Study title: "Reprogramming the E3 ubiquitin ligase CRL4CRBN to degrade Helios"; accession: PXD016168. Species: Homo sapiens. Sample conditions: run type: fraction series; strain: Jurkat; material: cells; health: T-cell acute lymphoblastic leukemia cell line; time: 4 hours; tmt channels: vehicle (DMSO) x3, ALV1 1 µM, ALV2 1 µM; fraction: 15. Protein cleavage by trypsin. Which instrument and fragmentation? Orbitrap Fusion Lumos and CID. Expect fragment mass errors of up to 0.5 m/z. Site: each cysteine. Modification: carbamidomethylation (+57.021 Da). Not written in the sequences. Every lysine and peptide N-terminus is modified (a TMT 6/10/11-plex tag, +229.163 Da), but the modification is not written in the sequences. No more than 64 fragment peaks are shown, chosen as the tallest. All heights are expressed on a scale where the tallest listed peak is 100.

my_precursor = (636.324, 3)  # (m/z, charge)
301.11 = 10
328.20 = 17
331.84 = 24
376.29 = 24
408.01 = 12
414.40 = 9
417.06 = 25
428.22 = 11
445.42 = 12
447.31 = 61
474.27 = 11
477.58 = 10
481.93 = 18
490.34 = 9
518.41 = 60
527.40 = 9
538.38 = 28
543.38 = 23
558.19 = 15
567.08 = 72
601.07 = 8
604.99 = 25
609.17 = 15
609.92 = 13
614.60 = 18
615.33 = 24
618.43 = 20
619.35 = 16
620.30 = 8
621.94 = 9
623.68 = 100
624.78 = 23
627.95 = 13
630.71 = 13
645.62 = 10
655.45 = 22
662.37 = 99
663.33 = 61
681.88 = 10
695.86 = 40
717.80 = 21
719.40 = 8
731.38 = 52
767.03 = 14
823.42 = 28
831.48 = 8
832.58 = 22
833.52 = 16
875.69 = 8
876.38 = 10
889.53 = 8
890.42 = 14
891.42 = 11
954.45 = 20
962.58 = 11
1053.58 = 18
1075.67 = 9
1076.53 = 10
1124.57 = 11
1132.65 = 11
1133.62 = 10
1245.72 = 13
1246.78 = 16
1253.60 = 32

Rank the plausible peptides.
AIAM(ox)SLGQDIPM(ox)DQR
Assignment confidence: near certain, 99%

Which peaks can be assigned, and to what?
662.37 (y5), 331.84 (y5++), 890.42 (y7), 1075.67 (y9), 538.38 (y9++), 301.11 (b1), 414.40 (b2), 719.40 (b5), 832.58 (b6), 889.53 (b7), 445.42 (b7++), 1132.65 (b9), 567.08 (b9++), 1245.72 (b10), 623.68 (b10++), 630.71 (parent-H2O+++)

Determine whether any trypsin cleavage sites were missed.
There are none.

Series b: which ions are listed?
b1, b2, b5, b6, b7, b9 and b10.